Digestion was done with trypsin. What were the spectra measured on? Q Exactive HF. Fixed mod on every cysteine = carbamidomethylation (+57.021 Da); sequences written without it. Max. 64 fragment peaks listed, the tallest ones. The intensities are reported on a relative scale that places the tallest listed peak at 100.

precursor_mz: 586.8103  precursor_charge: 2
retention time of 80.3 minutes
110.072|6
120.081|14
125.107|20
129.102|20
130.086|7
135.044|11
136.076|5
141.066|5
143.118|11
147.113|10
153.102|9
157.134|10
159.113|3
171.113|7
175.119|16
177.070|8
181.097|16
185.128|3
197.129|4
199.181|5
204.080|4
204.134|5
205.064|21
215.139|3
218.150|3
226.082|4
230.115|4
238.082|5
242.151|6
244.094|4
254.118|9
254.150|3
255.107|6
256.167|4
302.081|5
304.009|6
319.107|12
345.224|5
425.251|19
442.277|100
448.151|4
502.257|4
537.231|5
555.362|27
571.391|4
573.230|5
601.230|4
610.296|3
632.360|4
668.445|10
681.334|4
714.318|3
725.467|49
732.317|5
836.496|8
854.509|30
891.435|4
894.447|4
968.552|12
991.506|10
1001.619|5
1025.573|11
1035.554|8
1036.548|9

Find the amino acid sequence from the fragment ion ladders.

A neutral mass of 1171.606 Da follows from the precursor at m/z 586.8103 with charge 2+.

Take water plus a proton (19.018) as the start and read the y series from the C-terminus:
y1 175.119: +156.101 = R
y3 345.224: +170.105 = a mass that would fit A + V, or G + L/I
y4 442.277: +97.053 = P
y5 555.362: +113.085 = L/I
y6 668.445: +113.083 = L/I
y7 725.467: +57.022 = G
y8 854.509: +129.042 = E
y9 968.552: +114.043 = N
y10 1025.573: +57.021 = G
What is left from the last y ion to MH+: 147.04 = M(+15.99)

b ions in order from the N-terminus, measured from a proton (1.007):
b2 205.064: +204.057 = a mass that would fit G + M(+15.99)
b3 319.107: +114.043 = N
b4 448.151: +129.044 = E

Result: M[Oxidation]GNEGLLP<170.105>R, incomplete where a mass is shown. Each L may be isoleucine.

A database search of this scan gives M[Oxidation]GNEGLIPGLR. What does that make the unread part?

GL accounts for the 170.105 gap (calc. 170.106).
The whole peptide comes to 1171.602 Da, against 1171.606 measured.

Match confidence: 0.99
What each peak is: 141.066 b2-CH4SO; 143.118 GL-CO internal; 171.113 GL internal; 175.119 y1; 177.070 a2; 205.064 b2; 226.082 NE-H2O internal; 244.094 NE internal; 255.107 b3-CH4SO; 302.081 b3-NH3; 319.107 b3; 345.224 y3; 425.251 y4-NH3; 442.277 y4; 448.151 b4; 555.362 y5; 601.230 b6-NH3; 668.445 y6; 714.318 b7-NH3; 725.467 y7; 836.496 y8-H2O; 854.509 y8; 968.552 y9; 1025.573 y10